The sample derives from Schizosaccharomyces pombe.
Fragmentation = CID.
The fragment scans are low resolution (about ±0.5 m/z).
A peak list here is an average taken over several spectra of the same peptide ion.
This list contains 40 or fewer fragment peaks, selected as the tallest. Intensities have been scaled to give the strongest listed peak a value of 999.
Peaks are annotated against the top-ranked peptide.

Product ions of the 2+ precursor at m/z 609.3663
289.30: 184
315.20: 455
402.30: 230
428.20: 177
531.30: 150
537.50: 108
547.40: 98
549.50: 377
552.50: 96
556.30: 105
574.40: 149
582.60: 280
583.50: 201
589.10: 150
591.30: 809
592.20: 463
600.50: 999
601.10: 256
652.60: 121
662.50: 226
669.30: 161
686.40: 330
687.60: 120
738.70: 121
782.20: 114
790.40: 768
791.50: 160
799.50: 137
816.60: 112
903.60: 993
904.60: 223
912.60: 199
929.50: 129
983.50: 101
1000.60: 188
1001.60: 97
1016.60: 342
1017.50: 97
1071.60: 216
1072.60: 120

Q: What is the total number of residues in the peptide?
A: Number of residues: 11.

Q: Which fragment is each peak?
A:
y3 289.30
b3 315.20
y4 402.30
b4 428.20
y5 549.50
y10++ 552.50
b5 556.30
precursor-H2O++ 600.50
y6 662.50
b6 669.30
y7 790.40
y7 M+1 791.50
b7-NH3 799.50
b7 816.60
y8 903.60
y8 M+1 904.60
b8-NH3 912.60
b8 929.50
b9-NH3 983.50
b9 1000.60
b9 M+1 1001.60
y9 1016.60
y9 M+1 1017.50
b10 1071.60
b10 M+1 1072.60

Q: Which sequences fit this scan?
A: NSLLQLFLAAK, 99%

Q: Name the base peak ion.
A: The ion observed at m/z 600.50 is precursor-H2O++. It represents the whole peptide after loss of water.